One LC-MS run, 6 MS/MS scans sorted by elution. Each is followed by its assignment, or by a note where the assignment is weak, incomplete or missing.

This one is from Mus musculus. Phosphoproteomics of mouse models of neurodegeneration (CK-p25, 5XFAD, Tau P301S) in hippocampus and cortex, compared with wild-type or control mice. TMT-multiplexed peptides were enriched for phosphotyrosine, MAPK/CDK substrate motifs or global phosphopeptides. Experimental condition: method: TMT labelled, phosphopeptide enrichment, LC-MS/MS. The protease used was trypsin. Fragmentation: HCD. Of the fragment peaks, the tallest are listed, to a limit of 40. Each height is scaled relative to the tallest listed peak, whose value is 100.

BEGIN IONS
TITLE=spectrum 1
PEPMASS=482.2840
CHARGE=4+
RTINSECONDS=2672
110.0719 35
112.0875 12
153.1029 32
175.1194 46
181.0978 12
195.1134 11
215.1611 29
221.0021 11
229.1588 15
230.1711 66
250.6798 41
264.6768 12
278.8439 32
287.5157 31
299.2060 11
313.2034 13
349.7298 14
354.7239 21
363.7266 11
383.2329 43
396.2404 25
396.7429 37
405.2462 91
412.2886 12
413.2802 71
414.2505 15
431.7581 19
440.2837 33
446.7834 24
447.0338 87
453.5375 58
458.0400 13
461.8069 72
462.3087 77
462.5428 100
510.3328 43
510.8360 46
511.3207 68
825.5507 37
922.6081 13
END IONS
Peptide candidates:
1) [TMT6plex]-RAAPTT[Phospho]PPPPVK[TMT6plex]R (tentative)
2) [TMT6plex]-RAAPT[Phospho]TPPPPVK[TMT6plex]R (tentative)
Positional isomers that this scan does not fully resolve.
Observed mass: 1925.107 Da
Ion assignments (first sequence): 112.09 [R-NH3 immonium]; 175.12 [y1]; 229.16 [b2++]; 230.17 [intact tag]; 264.68 [b3++]; 313.20 [b4++]; 354.72 [b5-H2O++]; 363.73 [b5++]; 405.25 [b6-H3PO4++]; 413.28 [y5++]; 440.28 [b2-NH3]; 461.81 [y6++]; 462.31 [y6++ M+1]; 510.33 [y7++]; 510.84 [y7++ M+1]; 511.32 [b3-NH3]; 825.55 [y5]; 922.61 [y6]

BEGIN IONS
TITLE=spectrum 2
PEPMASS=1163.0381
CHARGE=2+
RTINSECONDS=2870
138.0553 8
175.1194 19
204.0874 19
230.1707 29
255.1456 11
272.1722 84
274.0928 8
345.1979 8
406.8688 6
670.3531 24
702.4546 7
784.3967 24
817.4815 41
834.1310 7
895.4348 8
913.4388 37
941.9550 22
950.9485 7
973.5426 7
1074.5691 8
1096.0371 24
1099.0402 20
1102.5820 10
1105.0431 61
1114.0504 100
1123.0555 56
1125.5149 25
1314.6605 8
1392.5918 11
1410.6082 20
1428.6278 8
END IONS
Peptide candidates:
1) [TMT6plex]-DK[TMT6plex]DSS[Phospho]EPDENPATEPR (fair)
2) [TMT6plex]-DK[TMT6plex]DS[Phospho]SEPDENPATEPR (speculative)
Positional isomers that this scan does not fully resolve.
Observed mass: 2324.062 Da
Ion assignments (first sequence): 175.12 [y1]; 230.17 [intact tag]; 255.15 [y2-NH3]; 272.17 [y2]; 345.20 [b1]; 670.35 [y6]; 702.45 [b2]; 784.40 [y7]; 817.48 [b3]; 895.43 [y8-H2O]; 913.44 [y8]; 941.96 [y15-H3PO4++]; 973.54 [b5-H3PO4]; 1102.58 [b6-H3PO4]; 1114.05 [prec-H3PO4++]; 1125.51 [y10]; 1314.66 [b8-H3PO4]; 1410.61 [y13-H3PO4]

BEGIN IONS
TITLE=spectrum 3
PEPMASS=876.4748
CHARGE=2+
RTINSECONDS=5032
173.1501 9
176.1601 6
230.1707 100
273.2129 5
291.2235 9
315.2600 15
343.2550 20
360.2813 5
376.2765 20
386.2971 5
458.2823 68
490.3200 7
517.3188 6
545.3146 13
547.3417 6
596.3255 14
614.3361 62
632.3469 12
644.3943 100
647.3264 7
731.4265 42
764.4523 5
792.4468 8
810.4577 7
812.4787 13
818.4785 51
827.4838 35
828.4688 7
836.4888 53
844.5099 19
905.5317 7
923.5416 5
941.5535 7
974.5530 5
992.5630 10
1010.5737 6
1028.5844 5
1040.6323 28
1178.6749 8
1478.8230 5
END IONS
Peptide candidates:
1) [TMT6plex]-LDSS[Phospho]PVLSPGNK[TMT6plex] (firm)
Intensity explained: 69%; Cleavages seen: 10 of 11; Observed mass: 1750.935 Da
Ion assignments: 230.17 [intact tag]; 315.26 [a1]; 343.26 [b1]; 376.28 [y1]; 458.28 [b2]; 490.32 [y2]; 517.32 [a3]; 545.31 [b3]; 547.34 [y3]; 614.34 [b4-H3PO4]; 644.39 [y4]; 731.43 [y5]; 810.46 [b6-H3PO4]; 827.48 [prec-H3PO4++]; 844.51 [y6]; 923.54 [b7-H3PO4]; 1010.57 [b8-H3PO4]; 1040.63 [y8]

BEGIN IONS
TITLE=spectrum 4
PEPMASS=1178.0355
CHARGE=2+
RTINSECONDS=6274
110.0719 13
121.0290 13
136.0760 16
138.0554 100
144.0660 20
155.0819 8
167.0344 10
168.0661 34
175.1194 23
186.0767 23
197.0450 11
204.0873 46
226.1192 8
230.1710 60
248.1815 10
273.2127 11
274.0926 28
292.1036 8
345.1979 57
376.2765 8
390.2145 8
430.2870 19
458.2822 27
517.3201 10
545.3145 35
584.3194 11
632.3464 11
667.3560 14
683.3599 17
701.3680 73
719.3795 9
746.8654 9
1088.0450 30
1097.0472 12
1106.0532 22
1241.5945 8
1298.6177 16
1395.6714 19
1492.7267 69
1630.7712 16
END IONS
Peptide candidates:
1) [TMT6plex]-DLSSSPPGPY[Phospho]GQEM[Oxidation]YVFR (fair)
2) [TMT6plex]-DLSSS[Phospho]PPGPYGQEM[Oxidation]YVFR (speculative)
Positional isomers that this scan does not fully resolve.
Observed mass: 2354.056 Da
Ion assignments (first sequence): 136.08 [Y immonium]; 175.12 [y1]; 230.17 [intact tag]; 345.20 [b1]; 430.29 [a2]; 458.28 [b2]; 517.32 [a3]; 545.31 [b3]; 584.32 [y4]; 632.35 [b4]; 667.36 [y5-CH4SO]; 701.37 [b5-H2O]; 719.38 [b5]

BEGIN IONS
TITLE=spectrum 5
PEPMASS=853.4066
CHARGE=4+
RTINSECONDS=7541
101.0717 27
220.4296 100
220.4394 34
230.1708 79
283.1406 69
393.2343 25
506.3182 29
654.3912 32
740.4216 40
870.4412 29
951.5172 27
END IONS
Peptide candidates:
1) [TMT6plex]-YIFSPGGLSESPGQLEQQPES[Phospho]PLNENQR (speculative)
2) [TMT6plex]-YIFSPGGLSES[Phospho]PGQLEQQPESPLNENQR (speculative)
3) [TMT6plex]-YIFSPGGLS[Phospho]ESPGQLEQQPESPLNENQR (speculative)
Positional isomers that this scan does not fully resolve.
Observed mass: 3409.597 Da
Ion assignments (first sequence): 101.07 [Q immonium]; 230.17 [intact tag]; 283.14 [PGQ internal]; 393.23 [b1]; 506.32 [b2]; 740.42 [b4]; 870.44 [y7]; 951.52 [b7]

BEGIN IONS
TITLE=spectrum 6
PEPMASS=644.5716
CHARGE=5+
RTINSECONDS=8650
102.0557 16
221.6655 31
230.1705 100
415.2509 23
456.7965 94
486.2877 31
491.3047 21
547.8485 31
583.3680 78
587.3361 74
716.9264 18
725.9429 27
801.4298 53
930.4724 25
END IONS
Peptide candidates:
1) [TMT6plex]-NAATVDELK[TMT6plex]ASIGNIALS[Phospho]PSPVRK[TMT6plex] (good)
Intensity explained: 88%; Cleavages seen: 6 of 23; Observed mass: 3217.822 Da
Ion assignments: 102.06 [E immonium]; 230.17 [intact tag]; 415.25 [b2]; 456.80 [y6++]; 486.29 [b3]; 491.30 [y7-H3PO4++]; 547.85 [y8-H3PO4++]; 583.37 [y9-H3PO4++]; 587.34 [b4]; 801.43 [b6]; 930.47 [b7]